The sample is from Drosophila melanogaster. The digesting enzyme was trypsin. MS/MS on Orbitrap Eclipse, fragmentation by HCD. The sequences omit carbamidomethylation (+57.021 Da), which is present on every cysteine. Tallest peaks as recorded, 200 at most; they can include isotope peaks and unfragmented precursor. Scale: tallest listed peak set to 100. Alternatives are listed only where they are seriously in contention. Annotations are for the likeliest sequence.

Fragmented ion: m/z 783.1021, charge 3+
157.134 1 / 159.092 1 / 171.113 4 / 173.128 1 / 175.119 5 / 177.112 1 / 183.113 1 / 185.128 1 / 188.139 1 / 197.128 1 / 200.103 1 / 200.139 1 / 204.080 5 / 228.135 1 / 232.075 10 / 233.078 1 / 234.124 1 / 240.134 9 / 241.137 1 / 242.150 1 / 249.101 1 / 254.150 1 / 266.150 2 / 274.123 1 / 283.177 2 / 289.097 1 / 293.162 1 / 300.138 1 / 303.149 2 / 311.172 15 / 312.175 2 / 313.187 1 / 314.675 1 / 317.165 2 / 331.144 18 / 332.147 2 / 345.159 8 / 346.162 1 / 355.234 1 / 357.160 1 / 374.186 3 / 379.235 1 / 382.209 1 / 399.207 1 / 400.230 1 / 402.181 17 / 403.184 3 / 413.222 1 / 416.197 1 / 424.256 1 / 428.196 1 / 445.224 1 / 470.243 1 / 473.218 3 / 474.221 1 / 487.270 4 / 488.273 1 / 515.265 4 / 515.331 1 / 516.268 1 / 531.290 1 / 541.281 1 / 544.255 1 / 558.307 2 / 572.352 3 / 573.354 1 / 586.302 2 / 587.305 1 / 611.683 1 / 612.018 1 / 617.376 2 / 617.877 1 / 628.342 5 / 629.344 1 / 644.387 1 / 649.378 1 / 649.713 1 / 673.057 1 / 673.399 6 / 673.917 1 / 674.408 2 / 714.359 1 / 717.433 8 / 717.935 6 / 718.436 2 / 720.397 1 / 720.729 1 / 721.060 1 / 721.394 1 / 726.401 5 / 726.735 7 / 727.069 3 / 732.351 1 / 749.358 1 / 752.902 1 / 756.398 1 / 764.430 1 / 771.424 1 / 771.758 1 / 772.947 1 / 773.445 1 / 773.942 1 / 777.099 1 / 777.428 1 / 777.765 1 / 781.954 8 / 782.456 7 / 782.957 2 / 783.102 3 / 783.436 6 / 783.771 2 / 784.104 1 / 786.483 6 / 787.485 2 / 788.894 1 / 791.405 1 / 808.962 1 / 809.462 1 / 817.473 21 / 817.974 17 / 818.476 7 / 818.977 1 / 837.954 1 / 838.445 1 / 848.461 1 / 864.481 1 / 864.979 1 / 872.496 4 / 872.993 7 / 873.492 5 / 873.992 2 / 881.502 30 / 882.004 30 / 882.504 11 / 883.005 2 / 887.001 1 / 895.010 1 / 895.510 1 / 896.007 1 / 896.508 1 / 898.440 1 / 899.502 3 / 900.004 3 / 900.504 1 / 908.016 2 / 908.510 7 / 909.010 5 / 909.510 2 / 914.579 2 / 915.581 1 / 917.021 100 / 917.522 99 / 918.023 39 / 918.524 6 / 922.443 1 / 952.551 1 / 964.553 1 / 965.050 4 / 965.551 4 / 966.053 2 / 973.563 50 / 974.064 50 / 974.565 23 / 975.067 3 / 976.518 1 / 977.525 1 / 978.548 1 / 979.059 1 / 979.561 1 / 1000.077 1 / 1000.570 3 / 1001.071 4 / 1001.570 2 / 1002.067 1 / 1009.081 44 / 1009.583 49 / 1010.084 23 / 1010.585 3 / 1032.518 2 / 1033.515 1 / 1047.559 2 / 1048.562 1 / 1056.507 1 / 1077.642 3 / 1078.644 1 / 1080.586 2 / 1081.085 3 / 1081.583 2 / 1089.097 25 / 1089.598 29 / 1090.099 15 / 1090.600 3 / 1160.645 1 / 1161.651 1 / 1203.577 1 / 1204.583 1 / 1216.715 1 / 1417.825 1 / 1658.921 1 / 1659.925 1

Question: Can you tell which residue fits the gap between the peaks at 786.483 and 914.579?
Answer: Subtraction gives 128.096, which matches the residue mass of lysine (K) (128.095).

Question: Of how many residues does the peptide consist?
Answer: 22 amino acid residues.

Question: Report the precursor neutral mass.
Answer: 2346.284 Da, found by subtracting 1.00728 from the m/z and multiplying the difference by 3.

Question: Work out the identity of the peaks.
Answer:
- y17++, 917.021
- y17++ 13C, 917.522
- y18++ 13C, 974.064
- y18++, 973.563
- y19++ 13C, 1009.583
- y19++, 1009.081
- y17++ 13C2, 918.023
- y16++, 881.502
- y16++ 13C, 882.004
- y20++ 13C, 1089.598
- y20++, 1089.097
- y18++ 13C2, 974.565
- y19++ 13C2, 1010.084
- y15++, 817.473
- b3, 331.144
- y15++ 13C, 817.974
- b4, 402.181
- y20++ 13C2, 1090.099
- y16++ 13C2, 882.504
- CA internal, 232.075
- LCA internal, 345.159
- y13++, 717.433
- y16-NH3++, 872.993
- y20+++ 13C, 726.735
- y15++ 13C2, 818.476
- y17-NH3++, 908.510
- y8, 786.483
- y13++ 13C, 717.935
- y7, 673.399
- precursor+++ 13C, 783.436
- y17++ 13C3, 918.524
- y17-NH3++ 13C, 909.010
- y1, 175.119
- CA-CO internal, 204.080
- y20+++, 726.401
- y16-NH3++ 13C, 873.492
- b2, 171.113
- a5, 487.270
- y18-NH3++, 965.050
- y18-NH3++ 13C, 965.551
- y19-NH3++ 13C, 1001.071
- y16-H2O++, 872.496
- b5, 515.265
- precursor+++, 783.102
- y20+++ 13C2, 727.069
- y19++ 13C3, 1010.585
- y18++ 13C3, 975.067
- y19-NH3++, 1000.570
- y20++ 13C3, 1090.600
- y6, 572.352
- y10, 1077.642
- b4 13C, 403.184
- y20-NH3++ 13C, 1081.085
- a4, 374.186
- precursor+++ 13C2, 783.771
- y20-NH3++, 1080.586
- y17-NH3++ 13C2, 909.510
- y7 13C, 674.408
- b3 13C, 332.147
- y8 13C, 787.485
- y17-H2O++, 908.016
- b6, 586.302
- y18-NH3++ 13C2, 966.053
- y13++ 13C2, 718.436
- a3, 303.149
- y16++ 13C3, 883.005
- y19-NH3++ 13C2, 1001.570
- y16-NH3++ 13C2, 873.992
- y11++, 617.376
- y20-NH3++ 13C2, 1081.583
- y9, 914.579
- a6, 558.307
- precursor-NH3+++, 777.428
- y12++, 673.917
- CAIA internal, 416.197
- y10 13C, 1078.644
- y11++ 13C, 617.877
- y15-NH3++, 808.962
- AI internal, 185.128
- AI-CO internal, 157.134
- LCA internal 13C, 346.162
- a5 13C, 488.273
- y15-NH3++ 13C, 809.462
- b15++, 837.954
- y14-NH3++, 773.445
- AQ internal, 200.103
- y15++ 13C3, 818.977
- GLA internal, 242.150
- LC internal, 274.123
- b5 13C, 516.268
- y19-H2O++, 1000.077
- y18-H2O++, 964.553
- y6 13C, 573.354
- CA internal 13C, 233.078
- y5, 515.331
- precursor-NH3+++ 13C, 777.765
- precursor-H2O+++, 777.099
- y9 13C, 915.581
- b6 13C, 587.305
- IAQ internal, 313.187
- precursor+++ 13C3, 784.104
- y19+++, 673.057
- GGL internal, 228.135
- y14-H2O++, 772.947
- y14-NH3++ 13C, 773.942
- b7, 714.359
- y19-NH3++ 13C3, 1002.067
- y11-NH3, 1216.715

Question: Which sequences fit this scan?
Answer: GLCAIAQAESLRYKLTGGLAVR
Confidence in the match: 99%